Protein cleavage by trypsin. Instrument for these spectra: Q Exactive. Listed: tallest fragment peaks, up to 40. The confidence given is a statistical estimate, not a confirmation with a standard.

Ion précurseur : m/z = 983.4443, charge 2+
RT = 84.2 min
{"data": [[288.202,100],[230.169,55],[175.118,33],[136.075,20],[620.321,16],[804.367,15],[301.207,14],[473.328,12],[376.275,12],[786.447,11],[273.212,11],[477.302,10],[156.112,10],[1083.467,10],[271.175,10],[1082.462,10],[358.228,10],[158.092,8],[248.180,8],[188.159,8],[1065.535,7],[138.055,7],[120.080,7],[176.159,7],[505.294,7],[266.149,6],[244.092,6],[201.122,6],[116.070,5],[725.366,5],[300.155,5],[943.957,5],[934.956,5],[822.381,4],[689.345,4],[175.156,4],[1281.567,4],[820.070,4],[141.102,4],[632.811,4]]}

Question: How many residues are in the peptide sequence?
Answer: 15 residues in total.

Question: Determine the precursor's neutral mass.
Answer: It is 1964.874 Da, since (m/z − 1.00728) × 2 gives that value.

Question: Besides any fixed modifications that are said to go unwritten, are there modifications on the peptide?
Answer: Yes, the peptide is modified: a TMT 6/10/11-plex tag on the N-terminus and phosphorylation on S5.

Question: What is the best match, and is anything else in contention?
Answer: (+229.16)-AGFDS(+79.97)DYDQALADIR (95%)

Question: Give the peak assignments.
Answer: Imm-F at 120.080 | Imm-Y at 136.075 | y1-NH3 at 158.092 | y1 at 175.118 | whole tag at 230.169 | internal DQ at 244.092 | y2-NH3 at 271.175 | a1 at 273.212 | y2 at 288.202 | internal LAD at 300.155 | b1 at 301.207 | b2 at 358.228 | a3 at 477.302 | b3 at 505.294 | b4 at 620.321 | b5-H3PO4 at 689.345 | y7 at 786.447 | b6-H3PO4 at 804.367 | b8-H3PO4 at 1082.462 | b8-H3PO4 13C at 1083.467

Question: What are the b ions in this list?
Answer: b1, b2, b3 and b4.

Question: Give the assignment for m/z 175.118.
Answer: The peak at m/z 175.118 is the ion y1, which here means the last residue (R), charge 1+.

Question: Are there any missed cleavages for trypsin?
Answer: None.

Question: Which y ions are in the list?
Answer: y1, y2 and y7.